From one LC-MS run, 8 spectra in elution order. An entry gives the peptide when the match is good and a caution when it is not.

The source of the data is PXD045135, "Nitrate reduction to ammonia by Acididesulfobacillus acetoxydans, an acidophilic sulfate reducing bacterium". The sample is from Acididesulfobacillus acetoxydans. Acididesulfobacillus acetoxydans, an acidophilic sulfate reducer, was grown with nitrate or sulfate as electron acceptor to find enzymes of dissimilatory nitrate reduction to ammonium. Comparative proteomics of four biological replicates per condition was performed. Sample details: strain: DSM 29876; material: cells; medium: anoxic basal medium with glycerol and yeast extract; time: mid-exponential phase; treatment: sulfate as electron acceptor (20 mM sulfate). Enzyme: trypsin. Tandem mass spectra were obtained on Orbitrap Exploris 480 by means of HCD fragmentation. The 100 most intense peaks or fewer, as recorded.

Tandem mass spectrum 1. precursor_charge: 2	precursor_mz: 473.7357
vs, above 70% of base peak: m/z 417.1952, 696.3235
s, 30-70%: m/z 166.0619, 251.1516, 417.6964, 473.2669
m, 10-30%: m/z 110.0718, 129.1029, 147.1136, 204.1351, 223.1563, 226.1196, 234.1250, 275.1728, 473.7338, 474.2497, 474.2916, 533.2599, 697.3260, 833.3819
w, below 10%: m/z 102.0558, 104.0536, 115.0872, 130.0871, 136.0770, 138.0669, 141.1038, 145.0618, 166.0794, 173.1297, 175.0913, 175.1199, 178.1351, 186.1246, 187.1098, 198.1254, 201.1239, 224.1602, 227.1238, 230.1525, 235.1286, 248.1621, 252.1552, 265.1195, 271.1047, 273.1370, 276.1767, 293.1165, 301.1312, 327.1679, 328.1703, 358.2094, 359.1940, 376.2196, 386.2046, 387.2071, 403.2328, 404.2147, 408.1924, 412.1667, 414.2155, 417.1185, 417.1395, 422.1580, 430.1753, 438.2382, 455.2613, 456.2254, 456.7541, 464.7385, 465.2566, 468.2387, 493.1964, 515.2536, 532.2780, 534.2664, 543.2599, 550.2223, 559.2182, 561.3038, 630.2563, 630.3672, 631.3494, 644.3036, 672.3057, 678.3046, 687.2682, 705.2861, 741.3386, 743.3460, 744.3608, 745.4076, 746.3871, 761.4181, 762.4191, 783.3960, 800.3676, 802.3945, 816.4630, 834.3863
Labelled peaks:
y1: 147.1136
y2: 204.1351
y3: 275.1728
y4: 404.2147
y5: 533.2599
y6: 696.3235
y7: 833.3819
y7++: 417.1952
b2: 251.1516
b3: 414.2155
b4: 543.2599
b5: 672.3057
b6: 743.3460
b7: 800.3676
y1-H2O: 129.1029
y1-NH3: 130.0871
y2-H2O: 186.1246
y2-NH3: 187.1098
y4-H2O: 386.2046
y5-H2O: 515.2536
y7-H2O++: 408.1924
a2: 223.1563
a5: 644.3036
precursor++: 473.7338
internal YE-CO: 265.1195
internal HY-CO: 273.1370
internal YE: 293.1165
internal HY: 301.1312
internal HYE-H2O: 412.1667
internal YEE: 422.1580
internal HYE: 430.1753
internal YEEA: 493.1964
internal HYEE: 559.2182
E immonium: 102.0558
H immonium: 110.0718
Y immonium: 136.0770
a2 13C: 224.1602
b2 13C: 252.1552
y3 13C: 276.1767
y4-H2O 13C: 387.2071
y7++ 13C: 417.6964
y5 13C: 534.2664
y6 13C: 697.3260
y7 13C: 834.3863
Hits:
1. IHYEEAGK - confident, 99%
Formula: C42H63N11O14; Share of listed intensity explained: 67%

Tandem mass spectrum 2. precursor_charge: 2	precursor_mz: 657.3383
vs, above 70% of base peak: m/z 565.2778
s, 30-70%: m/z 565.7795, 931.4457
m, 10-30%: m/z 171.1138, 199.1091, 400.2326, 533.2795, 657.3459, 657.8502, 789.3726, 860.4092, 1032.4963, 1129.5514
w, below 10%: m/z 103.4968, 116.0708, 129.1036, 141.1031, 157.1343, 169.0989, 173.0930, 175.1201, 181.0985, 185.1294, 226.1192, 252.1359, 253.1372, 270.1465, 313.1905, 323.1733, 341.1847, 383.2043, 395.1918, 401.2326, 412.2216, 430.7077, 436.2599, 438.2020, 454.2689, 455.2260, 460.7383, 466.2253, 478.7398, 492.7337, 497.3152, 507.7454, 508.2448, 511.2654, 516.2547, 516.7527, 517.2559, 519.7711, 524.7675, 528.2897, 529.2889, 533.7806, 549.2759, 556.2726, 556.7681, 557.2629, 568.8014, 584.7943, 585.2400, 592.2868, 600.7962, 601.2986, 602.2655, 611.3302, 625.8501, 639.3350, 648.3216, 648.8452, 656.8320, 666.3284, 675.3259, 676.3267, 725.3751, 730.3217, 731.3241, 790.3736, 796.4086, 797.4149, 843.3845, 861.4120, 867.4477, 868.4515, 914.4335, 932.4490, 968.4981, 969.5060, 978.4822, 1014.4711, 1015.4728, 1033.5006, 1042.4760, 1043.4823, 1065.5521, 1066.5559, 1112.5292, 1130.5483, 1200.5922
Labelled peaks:
y1: 175.1201
y3: 400.2326
y4: 528.2897
y5: 675.3259
y6: 789.3726
y6++: 395.1918
y7: 860.4092
y7++: 430.7077
y8: 931.4457
y8++: 466.2253
y9: 1032.4963
y9++: 516.7527
y10: 1129.5514
y10++: 565.2778
y11: 1200.5922
y11++: 600.7962
b2: 185.1294
b5: 454.2689
y3-NH3: 383.2043
y4-NH3: 511.2654
y5-CH4SO: 611.3302
y6-CH4SO: 725.3751
y7-CH4SO: 796.4086
y7-NH3: 843.3845
y8-CH4SO: 867.4477
y9-CH4SO: 968.4981
y9-H2O++: 507.7454
y10-CH4SO: 1065.5521
y10-NH3: 1112.5292
y10-CH4SO++: 533.2795
y10-H2O++: 556.2726
y11-CH4SO++: 568.8014
y11-NH3++: 592.2868
b5-H2O: 436.2599
a2: 157.1343
internal AP-CO: 141.1031
internal AP: 169.0989
internal PT-CO: 171.1138
internal TA: 173.0930
internal PT-H2O: 181.0985
internal PT: 199.1091
internal QP: 226.1192
internal APT-H2O: 252.1359
internal APT: 270.1465
internal APTA: 341.1847
internal PTAAN: 455.2260
internal PTAANM(+15.99): 602.2655
internal APT-H2O 13C: 253.1372
y3 13C: 401.2326
y9-H2O++ 13C: 508.2448
y9++ 13C: 517.2559
y4 13C: 529.2889
y10-CH4SO++ 13C: 533.7806
y10++ 13C: 565.7795
y11++ 13C: 601.2986
y5 13C: 676.3267
y6 13C: 790.3736
y7-CH4SO 13C: 797.4149
y7 13C: 861.4120
y8-CH4SO 13C: 868.4515
y8 13C: 932.4490
y9-CH4SO 13C: 969.5060
y9 13C: 1033.5006
y10-CH4SO 13C: 1066.5559
y10 13C: 1130.5483
Hits:
1. IAPTAANM(+15.99)QPQR - confident, 99%
Formula: C54H92N18O18S; Share of listed intensity explained: 86%

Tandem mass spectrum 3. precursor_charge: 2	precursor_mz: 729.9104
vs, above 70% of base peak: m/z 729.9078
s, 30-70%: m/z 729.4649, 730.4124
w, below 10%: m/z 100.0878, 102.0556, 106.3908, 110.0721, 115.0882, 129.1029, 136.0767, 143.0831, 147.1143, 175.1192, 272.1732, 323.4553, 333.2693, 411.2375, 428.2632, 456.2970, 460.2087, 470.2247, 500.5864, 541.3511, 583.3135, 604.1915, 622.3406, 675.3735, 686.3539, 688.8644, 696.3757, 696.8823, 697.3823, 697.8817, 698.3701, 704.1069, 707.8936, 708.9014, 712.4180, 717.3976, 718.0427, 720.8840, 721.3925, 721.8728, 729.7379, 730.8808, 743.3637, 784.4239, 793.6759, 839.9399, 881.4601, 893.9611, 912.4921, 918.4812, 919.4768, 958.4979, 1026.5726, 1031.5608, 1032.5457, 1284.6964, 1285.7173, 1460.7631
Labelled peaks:
y1: 175.1192
y4: 428.2632
y5: 541.3511
y7: 784.4239
y9: 1026.5726
b5: 675.3735
b7: 918.4812
b8: 1031.5608
b11: 1284.6964
y4-NH3: 411.2375
y10-NH3++: 583.3135
precursor-NH3++: 721.3925
precursor++: 729.9078
E immonium: 102.0556
Y immonium: 136.0767
precursor++ 13C: 730.4124
b7 13C: 919.4768
Hits:
1. IYRELNEIPGVR - probable, 90%
Formula: C65H107N19O19; Share of listed intensity explained: 67%

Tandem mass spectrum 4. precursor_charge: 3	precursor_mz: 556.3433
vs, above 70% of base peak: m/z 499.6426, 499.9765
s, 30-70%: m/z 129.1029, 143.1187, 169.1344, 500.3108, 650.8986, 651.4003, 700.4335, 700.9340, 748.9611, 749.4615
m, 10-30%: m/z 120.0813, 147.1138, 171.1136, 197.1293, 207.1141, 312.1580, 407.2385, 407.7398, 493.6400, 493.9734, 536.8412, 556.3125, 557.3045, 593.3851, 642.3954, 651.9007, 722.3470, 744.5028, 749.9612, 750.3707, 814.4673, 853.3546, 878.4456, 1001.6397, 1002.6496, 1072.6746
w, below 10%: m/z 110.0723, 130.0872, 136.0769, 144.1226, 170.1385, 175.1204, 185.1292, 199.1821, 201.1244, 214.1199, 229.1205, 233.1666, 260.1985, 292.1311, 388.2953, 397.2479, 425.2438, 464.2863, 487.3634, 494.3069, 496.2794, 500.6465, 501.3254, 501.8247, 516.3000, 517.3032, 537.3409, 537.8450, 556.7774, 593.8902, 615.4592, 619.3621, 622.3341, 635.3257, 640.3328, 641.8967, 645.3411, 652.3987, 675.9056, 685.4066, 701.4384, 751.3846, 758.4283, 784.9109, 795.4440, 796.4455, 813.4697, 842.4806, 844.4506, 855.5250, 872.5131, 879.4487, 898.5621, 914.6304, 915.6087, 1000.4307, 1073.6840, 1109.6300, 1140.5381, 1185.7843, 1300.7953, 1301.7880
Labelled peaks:
y1: 147.1138
y2: 260.1985
y3: 388.2953
y4: 487.3634
y5: 615.4592
y6: 744.5028
y9: 1001.6397
y9++: 501.3254
y10: 1072.6746
y10++: 536.8412
y11++: 593.3851
y12: 1300.7953
y12++: 650.8986
y13++: 700.4335
y14++: 748.9611
y14+++: 499.6426
b2: 171.1136
y1-H2O: 129.1029
y1-NH3: 130.0872
y12-H2O++: 641.8967
a2: 143.1187
internal PVD: 312.1580
internal PVDL: 425.2438
internal PVDLA: 496.2794
a2 13C: 144.1226
y14+++ 13C: 499.9765
y14+++ 13C2: 500.3108
y14+++ 13C3: 500.6465
y9++ 13C: 501.8247
y10++ 13C: 537.3409
y10++ 13C2: 537.8450
y11++ 13C: 593.8902
y12-H2O++ 13C: 642.3954
y12++ 13C: 651.4003
y12++ 13C2: 651.9007
y12++ 13C3: 652.3987
y13++ 13C: 700.9340
y13++ 13C2: 701.4384
y14++ 13C: 749.4615
y14++ 13C2: 749.9612
y9 13C: 1002.6496
y10 13C: 1073.6840
y12 13C: 1301.7880
Hits:
1. AVPVDLASGIEKVKLK - confident, 99%
Formula: C76H135N19O22; Share of listed intensity explained: 66%
Probably mixed in: AAAAKADPVILEPIMR, 3+, precursor 555.99. Ions: y1 175.1204, b3 214.1199, y4 516.3000, y5 645.3411, y6 758.4283, b9 795.4440

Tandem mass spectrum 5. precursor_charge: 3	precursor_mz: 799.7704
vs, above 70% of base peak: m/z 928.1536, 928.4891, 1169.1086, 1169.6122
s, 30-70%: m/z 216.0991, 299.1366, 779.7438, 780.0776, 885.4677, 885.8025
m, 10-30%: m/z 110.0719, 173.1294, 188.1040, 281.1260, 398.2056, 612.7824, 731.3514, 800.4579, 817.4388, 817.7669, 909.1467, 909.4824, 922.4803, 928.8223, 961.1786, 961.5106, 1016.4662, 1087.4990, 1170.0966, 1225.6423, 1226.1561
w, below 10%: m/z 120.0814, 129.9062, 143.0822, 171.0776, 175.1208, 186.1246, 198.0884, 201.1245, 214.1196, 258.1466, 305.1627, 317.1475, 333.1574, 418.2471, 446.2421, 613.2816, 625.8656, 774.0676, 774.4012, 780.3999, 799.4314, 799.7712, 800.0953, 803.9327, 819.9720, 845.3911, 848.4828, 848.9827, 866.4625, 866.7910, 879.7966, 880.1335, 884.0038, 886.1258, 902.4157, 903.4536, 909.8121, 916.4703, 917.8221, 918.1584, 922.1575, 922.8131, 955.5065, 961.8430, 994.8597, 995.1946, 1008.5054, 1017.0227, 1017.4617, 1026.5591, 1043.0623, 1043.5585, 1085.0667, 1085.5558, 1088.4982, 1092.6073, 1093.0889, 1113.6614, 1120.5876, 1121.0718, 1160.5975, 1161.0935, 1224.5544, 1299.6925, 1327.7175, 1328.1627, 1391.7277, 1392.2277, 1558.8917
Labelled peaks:
y9: 1008.5054
y19++: 1043.0623
y20++: 1092.6073
b2: 214.1196
b9: 955.5065
y2-NH3: 201.1245
a2: 186.1246
precursor+++: 799.7712
H immonium: 110.0719
F immonium: 120.0814
y19++ 13C: 1043.5585
Hits:
1. NVVTANKDLLALHGEELFNTAK - possible, 60%
Probably mixed in: NTTVGAGFLPAHLRPIAGSLHANGNPWSGER, 4+, precursor 800.17. Ions: y1 175.1208, b2 216.0991, b3 317.1475, y6 731.3514, y7 845.3911, y8 902.4157, y9 1016.4662, y10 1087.4990, y11 1224.5544

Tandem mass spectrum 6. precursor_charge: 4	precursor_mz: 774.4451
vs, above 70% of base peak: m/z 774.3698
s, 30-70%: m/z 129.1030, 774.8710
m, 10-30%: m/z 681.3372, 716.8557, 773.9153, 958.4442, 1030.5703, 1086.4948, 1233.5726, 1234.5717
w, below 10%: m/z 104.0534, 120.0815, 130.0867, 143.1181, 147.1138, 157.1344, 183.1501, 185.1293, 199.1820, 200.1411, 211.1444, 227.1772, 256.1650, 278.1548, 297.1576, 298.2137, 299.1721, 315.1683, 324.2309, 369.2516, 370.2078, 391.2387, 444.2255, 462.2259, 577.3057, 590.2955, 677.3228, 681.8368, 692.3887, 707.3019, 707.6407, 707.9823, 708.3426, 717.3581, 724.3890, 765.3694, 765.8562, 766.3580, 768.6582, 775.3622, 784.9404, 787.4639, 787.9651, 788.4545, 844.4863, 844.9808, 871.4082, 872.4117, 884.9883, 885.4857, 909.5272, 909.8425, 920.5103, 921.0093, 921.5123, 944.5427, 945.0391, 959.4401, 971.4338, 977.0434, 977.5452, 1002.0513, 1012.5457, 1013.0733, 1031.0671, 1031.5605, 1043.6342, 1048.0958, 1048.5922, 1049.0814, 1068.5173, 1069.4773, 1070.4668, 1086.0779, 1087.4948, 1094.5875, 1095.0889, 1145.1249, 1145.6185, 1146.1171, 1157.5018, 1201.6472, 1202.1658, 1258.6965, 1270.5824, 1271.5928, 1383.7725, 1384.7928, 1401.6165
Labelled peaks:
y1: 147.1138
y13++: 787.4639
y14++: 844.4863
y16++: 944.5427
y17++: 1002.0513
y18++: 1030.5703
y19++: 1094.5875
y20++: 1145.1249
y21++: 1201.6472
b2: 185.1293
b3: 299.1721
b4: 370.2078
y1-H2O: 129.1030
y1-NH3: 130.0867
y19-NH3++: 1086.0779
a2: 157.1344
y13++ 13C: 787.9651
y14++ 13C: 844.9808
y16++ 13C: 945.0391
y18++ 13C: 1031.0671
y18++ 13C2: 1031.5605
y19++ 13C: 1095.0889
y20++ 13C: 1145.6185
y20++ 13C2: 1146.1171
Hits:
1. ALNAPILLTQGDSLNPYTQAELKRLQVK - probable, 90%
Formula: C138H232N38O42; Share of listed intensity explained: 22%
Probably mixed in: DAKFQSYMDALMK, 2+, precursor 774.37. Ions: y2 278.1548, b3 315.1683, y3 391.2387, y5 577.3057, b5 590.2955, b6 677.3228, y6 708.3426, y7 871.4082, y8 958.4442, b8 971.4338, y9 1086.4948, b10 1157.5018, y10 1233.5726, b11 1270.5824, b12 1401.6165

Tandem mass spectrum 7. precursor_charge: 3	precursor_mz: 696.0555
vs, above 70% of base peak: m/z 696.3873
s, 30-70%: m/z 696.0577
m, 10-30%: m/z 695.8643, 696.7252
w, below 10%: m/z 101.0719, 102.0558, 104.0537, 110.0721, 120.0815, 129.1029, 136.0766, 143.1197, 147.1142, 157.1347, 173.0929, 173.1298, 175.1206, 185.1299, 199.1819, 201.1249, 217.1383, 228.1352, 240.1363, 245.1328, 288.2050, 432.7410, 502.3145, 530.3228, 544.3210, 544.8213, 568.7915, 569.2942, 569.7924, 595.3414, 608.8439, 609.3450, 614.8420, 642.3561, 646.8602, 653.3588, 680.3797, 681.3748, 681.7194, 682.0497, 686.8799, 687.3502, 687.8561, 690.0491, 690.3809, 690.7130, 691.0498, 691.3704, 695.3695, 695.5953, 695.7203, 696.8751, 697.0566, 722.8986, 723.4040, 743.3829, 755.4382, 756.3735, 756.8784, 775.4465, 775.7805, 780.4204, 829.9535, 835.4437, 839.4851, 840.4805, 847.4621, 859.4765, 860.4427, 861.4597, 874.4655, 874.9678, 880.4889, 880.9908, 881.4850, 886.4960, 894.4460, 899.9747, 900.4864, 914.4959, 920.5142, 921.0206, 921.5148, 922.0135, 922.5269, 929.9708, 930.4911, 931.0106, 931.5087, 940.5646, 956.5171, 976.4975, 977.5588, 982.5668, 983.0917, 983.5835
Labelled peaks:
y1: 175.1206
y2: 288.2050
y7++: 432.7410
y12++: 722.8986
y13++: 780.4204
y14++: 829.9535
b6: 642.3561
b7: 755.4382
b15++: 835.4437
b16++: 899.9747
b17++: 956.5171
y8-NH3: 976.4975
precursor-H2O+++: 690.0491
precursor-NH3+++: 690.3809
Q immonium: 101.0719
E immonium: 102.0558
F immonium: 120.0815
precursor-NH3+++ 13C: 690.7130
precursor-NH3+++ 13C2: 691.0498
y12++ 13C: 723.4040
Hits:
1. TGLRVDLPQLESFGRELR - probable, 90%
Formula: C91H152N28O28; Share of listed intensity explained: 10%

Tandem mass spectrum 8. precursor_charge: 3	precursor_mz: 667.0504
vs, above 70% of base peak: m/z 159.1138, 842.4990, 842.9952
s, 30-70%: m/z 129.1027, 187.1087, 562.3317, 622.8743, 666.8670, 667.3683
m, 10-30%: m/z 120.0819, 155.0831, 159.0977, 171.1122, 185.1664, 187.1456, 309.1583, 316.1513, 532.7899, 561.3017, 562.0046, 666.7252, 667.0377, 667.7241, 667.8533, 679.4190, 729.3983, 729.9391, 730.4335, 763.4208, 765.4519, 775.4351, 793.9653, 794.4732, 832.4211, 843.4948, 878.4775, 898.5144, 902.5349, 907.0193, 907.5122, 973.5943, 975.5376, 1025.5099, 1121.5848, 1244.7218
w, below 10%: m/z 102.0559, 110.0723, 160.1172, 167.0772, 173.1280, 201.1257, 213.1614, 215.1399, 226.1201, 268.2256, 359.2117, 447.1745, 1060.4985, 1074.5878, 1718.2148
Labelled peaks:
y9: 902.5349
y10: 973.5943
y13: 1244.7218
y13++: 622.8743
y14++: 679.4190
y15++: 729.9391
y16++: 765.4519
y17++: 793.9653
y18++: 842.4990
y19++: 907.0193
b2: 187.1087
b3: 316.1513
y1-H2O: 129.1027
y2-NH3: 201.1257
y19-NH3++: 898.5144
a2: 159.1138
internal PG: 155.0831
internal GL: 171.1122
internal TL-CO: 187.1456
internal TL: 215.1399
internal PGA: 226.1201
E immonium: 102.0559
a2 13C: 160.1172
y17++ 13C: 794.4732
y18++ 13C: 842.9952
y18++ 13C2: 843.4948
Hits:
1. SVEPGATLASLAASISRGLAK - probable, 90%
Formula: C86H151N25O29; Share of listed intensity explained: 56%